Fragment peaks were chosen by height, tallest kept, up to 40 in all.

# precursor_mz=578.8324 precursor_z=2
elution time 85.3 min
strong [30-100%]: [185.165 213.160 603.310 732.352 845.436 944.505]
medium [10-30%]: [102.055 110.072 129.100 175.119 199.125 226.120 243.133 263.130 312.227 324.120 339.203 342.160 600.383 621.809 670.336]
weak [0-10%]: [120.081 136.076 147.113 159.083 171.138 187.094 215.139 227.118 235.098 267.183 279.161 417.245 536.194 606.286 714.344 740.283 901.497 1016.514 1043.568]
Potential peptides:
1. LVVLEGELER - 99%
Calculated monoisotopic mass: 1155.6499 Da | Intensity explained: 67% | Cleavages seen: 7 of 9 | Order taken from the database: G6-E7, L8-E9
Assigned peaks: 175.119 = y1; 417.245 = y3; 603.310 = y5; 732.352 = y6; 845.436 = y7; 944.505 = y8; 1043.568 = y9; 213.160 = b2; 312.227 = b3; 714.344 = y6-18; 185.165 = a2; 215.139 = int(LE-28); 243.133 = int(LE); 102.055 = imm(E)

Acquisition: Taxon: Gallus gallus. enzyme=trypsin. MS/MS acquired on Q Exactive.